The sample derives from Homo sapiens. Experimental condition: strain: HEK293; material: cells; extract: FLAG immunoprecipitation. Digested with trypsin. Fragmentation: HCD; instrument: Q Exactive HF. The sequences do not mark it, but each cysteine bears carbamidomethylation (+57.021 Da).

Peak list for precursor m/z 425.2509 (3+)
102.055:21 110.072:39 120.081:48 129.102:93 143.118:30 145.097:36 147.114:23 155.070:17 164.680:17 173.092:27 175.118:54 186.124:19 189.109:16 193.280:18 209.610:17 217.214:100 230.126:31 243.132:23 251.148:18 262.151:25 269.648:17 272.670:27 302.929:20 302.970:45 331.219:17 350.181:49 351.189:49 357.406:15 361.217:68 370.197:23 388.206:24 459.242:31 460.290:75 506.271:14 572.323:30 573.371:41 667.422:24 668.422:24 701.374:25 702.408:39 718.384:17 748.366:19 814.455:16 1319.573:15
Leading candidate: HIHALELVVSR (prob. 0.99)
Modified residues: none
Elemental formula: C57H96N18O15
Calculated mass: 1272.7303 Da
Precursor error: +0.5 ppm
Backbone bonds with an ion: 9 of 10
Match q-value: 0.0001
Species: Homo sapiens
Residues whose order the peaks leave open: H1-I2
Assigned peaks:
| m/z | ion |
|---|---|
| 102.06 | imm E |
| 110.07 | imm H |
| 175.12 | y1 |
| 230.13 | b4²⁺ |
| 243.13 | internal LE |
| 251.15 | b2 |
| 262.15 | y2 |
| 351.19 | b6²⁺ |
| 361.22 | y3 |
| 370.20 | b3-H2O |
| 388.21 | b3 |
| 459.24 | b4 |
| 460.29 | y4 |
| 572.32 | b5 |
| 573.37 | y5 |
| 701.37 | b6 |
| 702.41 | y6 |
| 814.46 | b7 |